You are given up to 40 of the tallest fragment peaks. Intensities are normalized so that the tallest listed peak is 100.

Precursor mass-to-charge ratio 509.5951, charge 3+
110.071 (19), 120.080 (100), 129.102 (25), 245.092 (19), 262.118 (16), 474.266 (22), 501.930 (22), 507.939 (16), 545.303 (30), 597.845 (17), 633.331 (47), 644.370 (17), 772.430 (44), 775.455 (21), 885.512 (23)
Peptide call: FNAGDHLGAVAEVAR
Probability correct: 90%
Competing matches: none in contention
PTMs: none | Calculated monoisotopic mass: 1525.7637 Da | Stretches of unproven order: F1-N2, A3-H6, G8-A9, E12-R15
Ion assignments:
H immonium	110.07
F immonium	120.08
b2-NH3	245.09
b2	262.12
y4	474.27
y5	545.30
y13 2+	633.33
y6	644.37
y8	772.43
y9	885.51

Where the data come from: Protein cleavage by trypsin. What were the spectra measured on? Orbitrap Astral.